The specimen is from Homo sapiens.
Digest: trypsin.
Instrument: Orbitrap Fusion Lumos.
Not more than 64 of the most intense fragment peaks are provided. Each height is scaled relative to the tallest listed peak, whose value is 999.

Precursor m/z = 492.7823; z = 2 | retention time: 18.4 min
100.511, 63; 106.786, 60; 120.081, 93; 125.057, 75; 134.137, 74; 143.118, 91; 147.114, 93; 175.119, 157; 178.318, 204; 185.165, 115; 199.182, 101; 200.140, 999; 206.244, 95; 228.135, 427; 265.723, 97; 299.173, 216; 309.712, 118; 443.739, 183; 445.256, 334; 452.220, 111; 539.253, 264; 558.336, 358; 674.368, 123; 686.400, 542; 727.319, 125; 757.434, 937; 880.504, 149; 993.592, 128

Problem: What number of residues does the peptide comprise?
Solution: 9 residues long.

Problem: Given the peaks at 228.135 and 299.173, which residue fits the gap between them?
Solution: Here the gap is 71.038, a match for alanine (A) with its residue mass of 71.037.

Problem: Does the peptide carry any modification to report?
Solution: Modifications to report: none.

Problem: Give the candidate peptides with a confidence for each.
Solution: NLAQLAAQR (99%)

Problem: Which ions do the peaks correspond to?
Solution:
| m/z | ion |
|---|---|
| 200.140 | a2 |
| 757.434 | y7 |
| 686.400 | y6 |
| 228.135 | b2 |
| 558.336 | y5 |
| 445.256 | y4 |
| 299.173 | b3 |
| 175.119 | y1 |